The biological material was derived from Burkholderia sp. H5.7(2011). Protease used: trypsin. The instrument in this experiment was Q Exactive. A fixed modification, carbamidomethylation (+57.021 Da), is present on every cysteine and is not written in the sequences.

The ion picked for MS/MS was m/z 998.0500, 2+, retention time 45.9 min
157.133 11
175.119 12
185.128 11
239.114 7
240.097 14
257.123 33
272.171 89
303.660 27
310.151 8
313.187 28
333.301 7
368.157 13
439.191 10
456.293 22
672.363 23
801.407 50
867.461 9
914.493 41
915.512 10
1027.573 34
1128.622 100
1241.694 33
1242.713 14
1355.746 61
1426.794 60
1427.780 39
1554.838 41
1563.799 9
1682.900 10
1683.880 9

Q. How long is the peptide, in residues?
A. A total of 18 residues.

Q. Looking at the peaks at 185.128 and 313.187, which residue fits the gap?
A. The gap comes to 128.059. The residue that fits is glutamine (Q), residue mass 128.059.

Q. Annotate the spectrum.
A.
m/z 175.119: y(1)
m/z 272.171: y(2)
m/z 456.293: y(4)
m/z 672.363: y(6)
m/z 801.407: y(7)
m/z 914.493: y(8)
m/z 1027.573: y(9)
m/z 1128.622: y(10)
m/z 1241.694: y(11)
m/z 1355.746: y(12)
m/z 1426.794: y(13)
m/z 1554.838: y(14)
m/z 1682.900: y(15)
m/z 185.128: b(2)
m/z 313.187: b(3)
m/z 867.461: b(8)
m/z 157.133: a(2)
m/z 257.123: internal-QQ

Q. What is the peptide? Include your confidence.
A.
1) ALQQQANITLIESEAIPR 99%